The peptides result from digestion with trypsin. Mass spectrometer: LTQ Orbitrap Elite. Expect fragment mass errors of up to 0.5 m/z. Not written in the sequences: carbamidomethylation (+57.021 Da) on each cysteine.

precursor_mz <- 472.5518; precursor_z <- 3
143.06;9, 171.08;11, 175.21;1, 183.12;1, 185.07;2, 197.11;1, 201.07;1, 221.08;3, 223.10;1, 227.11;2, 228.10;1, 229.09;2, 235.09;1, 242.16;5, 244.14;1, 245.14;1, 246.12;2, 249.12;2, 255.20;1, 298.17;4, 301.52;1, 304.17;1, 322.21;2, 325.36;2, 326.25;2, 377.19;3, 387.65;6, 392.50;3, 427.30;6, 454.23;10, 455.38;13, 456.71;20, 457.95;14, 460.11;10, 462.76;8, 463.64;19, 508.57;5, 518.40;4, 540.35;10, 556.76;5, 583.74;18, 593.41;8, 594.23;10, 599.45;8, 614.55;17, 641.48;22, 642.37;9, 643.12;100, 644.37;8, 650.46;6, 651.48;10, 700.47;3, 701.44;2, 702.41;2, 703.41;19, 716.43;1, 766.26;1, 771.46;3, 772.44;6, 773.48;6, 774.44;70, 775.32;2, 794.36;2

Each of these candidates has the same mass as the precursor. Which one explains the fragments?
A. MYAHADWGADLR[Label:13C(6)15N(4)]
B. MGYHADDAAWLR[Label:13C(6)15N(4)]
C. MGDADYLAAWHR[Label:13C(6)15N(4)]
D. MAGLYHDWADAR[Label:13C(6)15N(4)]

C.

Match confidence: near certain
Fragment assignments: 322.21 y2, 650.46 y5, 463.64 y7++, 556.76 y9++, 614.55 y10++, 643.12 y11++, 171.08 b2-H2O